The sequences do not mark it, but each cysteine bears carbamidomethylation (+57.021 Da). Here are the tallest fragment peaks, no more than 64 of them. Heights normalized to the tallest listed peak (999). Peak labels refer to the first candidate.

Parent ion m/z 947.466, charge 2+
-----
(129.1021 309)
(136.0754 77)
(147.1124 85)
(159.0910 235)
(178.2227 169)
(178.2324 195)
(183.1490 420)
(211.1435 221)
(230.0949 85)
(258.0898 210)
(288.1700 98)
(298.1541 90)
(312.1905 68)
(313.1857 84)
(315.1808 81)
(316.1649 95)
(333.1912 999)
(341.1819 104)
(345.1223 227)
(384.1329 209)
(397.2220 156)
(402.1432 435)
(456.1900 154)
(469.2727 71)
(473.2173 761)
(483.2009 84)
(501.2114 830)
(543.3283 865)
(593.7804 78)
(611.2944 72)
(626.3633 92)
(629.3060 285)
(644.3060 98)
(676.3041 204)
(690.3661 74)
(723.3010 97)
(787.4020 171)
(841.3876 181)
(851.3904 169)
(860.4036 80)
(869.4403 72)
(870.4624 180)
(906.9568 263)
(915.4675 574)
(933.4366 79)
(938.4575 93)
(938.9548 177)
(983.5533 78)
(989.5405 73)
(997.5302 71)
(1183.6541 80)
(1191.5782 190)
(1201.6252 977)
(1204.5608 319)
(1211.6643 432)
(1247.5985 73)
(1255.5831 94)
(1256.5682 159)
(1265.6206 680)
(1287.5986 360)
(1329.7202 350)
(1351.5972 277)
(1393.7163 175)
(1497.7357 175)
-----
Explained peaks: 147.1124 is y_1, 333.1912 is y_2, 543.3283 is y_4, 690.3661 is y_5, 1265.6206 is y_10, 1393.7163 is y_11, 258.0898 is b_2, 345.1223 is b_3, 402.1432 is b_4, 501.2114 is b_5, 629.3060 is b_6, 841.3876 is b_8, 1204.5608 is b_11, 1351.5972 is b_12, 676.3041 is b_12++, 129.1021 is y_1-H2O, 315.1808 is y_2-H2O, 316.1649 is y_2-NH3, 626.3633 is y_5-CH4SO, 989.5405 is y_8-CH4SO, 1201.6252 is y_10-CH4SO, 1247.5985 is y_10-H2O, 1329.7202 is y_11-CH4SO, 384.1329 is b_4-H2O, 483.2009 is b_5-H2O, 611.2944 is b_6-H2O, 593.7804 is b_11-H2O++, 1287.5986 is b_12-CH4SO, 1497.7357 is b_14-CH4SO, 230.0949 is a_2, 473.2173 is a_5, 915.4675 is prec-CH4SO++, 938.4575 is prec-H2O++, 938.9548 is prec-NH3++, 183.1490 is int. PI-CO, 211.1435 is int. PI, 341.1819 is int. KPD, 397.2220 is int. PIW, 469.2727 is int. PSGVK, 723.3010 is int. PDLSYM[Oxidation], 136.0754 is immonium Y, 159.0910 is immonium W
Proposed peptides:
1) CPSGVKPDLSYM[Oxidation]PIWK, 99%
Calculated mass: 1892.9165 Da
Bond coverage: 10 of 15
From protein: Receptor tyrosine-protein kinase erbB-2 (ERBB2, P04626)
Species: Homo sapiens

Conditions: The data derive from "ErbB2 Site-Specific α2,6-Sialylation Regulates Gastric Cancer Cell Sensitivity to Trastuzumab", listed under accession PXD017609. Sampled organism(s): Homo sapiens. Sample details: material: ErbB2 immunoprecipitate, gel band. Digestion: trypsin. Mass spectrometer: Orbitrap Fusion. Fragmentation method: HCD.